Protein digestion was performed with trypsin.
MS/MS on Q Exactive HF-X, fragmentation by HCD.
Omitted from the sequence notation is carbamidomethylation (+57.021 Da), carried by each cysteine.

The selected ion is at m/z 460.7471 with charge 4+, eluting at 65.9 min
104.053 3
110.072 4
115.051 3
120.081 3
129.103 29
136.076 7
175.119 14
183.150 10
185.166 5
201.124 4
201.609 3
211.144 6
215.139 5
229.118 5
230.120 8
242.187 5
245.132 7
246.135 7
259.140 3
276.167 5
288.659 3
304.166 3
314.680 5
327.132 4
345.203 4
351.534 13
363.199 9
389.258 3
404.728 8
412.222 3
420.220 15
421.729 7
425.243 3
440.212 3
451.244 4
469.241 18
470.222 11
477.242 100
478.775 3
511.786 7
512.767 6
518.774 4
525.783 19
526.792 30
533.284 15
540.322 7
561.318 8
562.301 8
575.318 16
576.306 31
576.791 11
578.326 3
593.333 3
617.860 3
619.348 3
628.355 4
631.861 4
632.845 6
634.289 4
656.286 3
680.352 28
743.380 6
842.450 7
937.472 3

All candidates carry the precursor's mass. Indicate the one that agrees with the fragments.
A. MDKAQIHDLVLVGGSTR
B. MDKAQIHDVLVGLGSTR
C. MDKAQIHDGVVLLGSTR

A: MDKAQIHDLVLVGGSTR.

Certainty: 90%
Assignments: y5 at 477.242 | y6 at 576.306 | y4 at 420.220 | y1 at 175.119 | b8++ at 470.222 | y3 at 363.199 | y5-H2O++ at 230.120 | b11++ at 632.845 | y2 at 276.167 | imm(H) at 110.072 | y7++ at 345.203 | imm(M) at 104.053 | y6++ at 288.659 | y2-NH3 at 259.140 | y4-H2O++ at 201.609